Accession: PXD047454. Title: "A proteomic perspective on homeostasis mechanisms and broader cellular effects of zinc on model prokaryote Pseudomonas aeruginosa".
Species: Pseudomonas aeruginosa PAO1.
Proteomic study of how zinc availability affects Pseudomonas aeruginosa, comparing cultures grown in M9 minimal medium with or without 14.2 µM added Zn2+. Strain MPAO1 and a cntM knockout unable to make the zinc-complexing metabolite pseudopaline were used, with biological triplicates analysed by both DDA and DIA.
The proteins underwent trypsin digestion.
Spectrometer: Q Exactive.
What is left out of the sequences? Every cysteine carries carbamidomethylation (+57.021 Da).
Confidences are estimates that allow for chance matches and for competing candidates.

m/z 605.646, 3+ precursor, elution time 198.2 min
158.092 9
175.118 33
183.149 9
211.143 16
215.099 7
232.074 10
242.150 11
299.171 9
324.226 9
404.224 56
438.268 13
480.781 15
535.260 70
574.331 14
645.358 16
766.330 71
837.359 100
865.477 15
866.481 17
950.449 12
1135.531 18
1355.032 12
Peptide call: AAVDPLLNALACAMGTAR
How sure: strong
Molecular formula: C76H131N23O24S2; Theoretical neutral mass: 1813.9179 Da; Intensity explained: 85%; Backbone bonds with an ion: 8 of 17; Protein match: Glucans biosynthesis glucosyltransferase H (opgH, Q9HUA6); Species: Pseudomonas aeruginosa; Order not fixed by the main ion series: A1-V3, D4-L7, N8-A9, C12-A13, G15-A17
Annotation: 158.092 (y1-NH3), 175.118 (y1), 183.149 (int(PL-CO)), 211.143 (int(PL)), 232.074 (int(AC)), 242.150 (b3), 299.171 (int(LNA)), 324.226 (int(PLL)), 404.224 (y4), 438.268 (int(PLLN)), 535.260 (y5), 766.330 (y7), 837.359 (y8), 865.477 (b9), 950.449 (y9), 1135.531 (y11)